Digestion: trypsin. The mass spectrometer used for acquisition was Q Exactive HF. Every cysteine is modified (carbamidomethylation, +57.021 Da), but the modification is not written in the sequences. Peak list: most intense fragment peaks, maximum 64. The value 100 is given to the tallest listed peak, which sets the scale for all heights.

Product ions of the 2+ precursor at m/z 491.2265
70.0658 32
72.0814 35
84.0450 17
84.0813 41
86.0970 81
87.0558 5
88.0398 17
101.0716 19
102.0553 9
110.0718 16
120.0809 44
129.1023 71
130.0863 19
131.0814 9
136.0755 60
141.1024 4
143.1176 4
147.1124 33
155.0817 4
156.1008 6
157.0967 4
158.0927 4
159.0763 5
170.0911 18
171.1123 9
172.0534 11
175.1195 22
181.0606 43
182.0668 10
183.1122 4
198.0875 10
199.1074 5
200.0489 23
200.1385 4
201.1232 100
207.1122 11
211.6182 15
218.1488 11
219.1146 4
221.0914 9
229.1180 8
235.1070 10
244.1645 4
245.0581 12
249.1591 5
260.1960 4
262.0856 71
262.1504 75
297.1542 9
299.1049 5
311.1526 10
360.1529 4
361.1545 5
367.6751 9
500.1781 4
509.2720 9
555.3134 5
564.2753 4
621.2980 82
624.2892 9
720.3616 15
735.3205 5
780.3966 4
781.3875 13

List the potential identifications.
NM[+15.9949]VPFDSR
Match probability: 0.99

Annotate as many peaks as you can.
621.2980: y5, 262.1504: y2, 262.0856: b2, 120.0809: imm. F, 72.0814: imm. V, 70.0658: imm. P, 175.1195: y1, 88.0398: imm. D, 720.3616: y6, 245.0581: b2-NH3, 311.1526: y5++, 198.0875: b2-CH4SO, 297.1542: b3-CH4SO, 361.1545: b3, 87.0558: a1, 360.1529: y3-NH3, 158.0927: y1-NH3